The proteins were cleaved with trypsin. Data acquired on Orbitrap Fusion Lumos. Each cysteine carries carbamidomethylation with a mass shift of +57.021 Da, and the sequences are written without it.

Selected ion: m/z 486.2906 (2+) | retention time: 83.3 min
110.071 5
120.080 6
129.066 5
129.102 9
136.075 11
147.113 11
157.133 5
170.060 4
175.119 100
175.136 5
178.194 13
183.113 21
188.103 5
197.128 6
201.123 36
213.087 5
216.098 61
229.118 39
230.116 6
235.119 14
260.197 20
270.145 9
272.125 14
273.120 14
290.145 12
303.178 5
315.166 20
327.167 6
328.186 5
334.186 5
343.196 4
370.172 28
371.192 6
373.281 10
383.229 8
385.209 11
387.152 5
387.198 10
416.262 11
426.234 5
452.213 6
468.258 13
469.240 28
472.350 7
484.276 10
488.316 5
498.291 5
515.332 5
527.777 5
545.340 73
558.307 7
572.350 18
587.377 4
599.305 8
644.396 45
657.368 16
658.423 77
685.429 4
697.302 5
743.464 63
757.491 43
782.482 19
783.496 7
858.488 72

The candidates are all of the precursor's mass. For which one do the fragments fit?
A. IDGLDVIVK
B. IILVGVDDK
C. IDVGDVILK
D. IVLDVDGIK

C (IDVGDVILK). Matched b and y ions stand at 4 for A, 2 for B, 12 for C and 3 for D.

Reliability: very high
Fragment assignments: y1-H2O = 129.102 | y1 = 147.113 | a2 = 201.123 | b2 = 229.118 | y2 = 260.197 | internal DVG = 272.125 | b3 = 328.186 | internal VGDV = 371.192 | y3 = 373.281 | b4 = 385.209 | internal DVGD = 387.152 | y4 = 472.350 | y5 = 587.377 | b6 = 599.305 | y6 = 644.396 | y7 = 743.464 | y8 = 858.488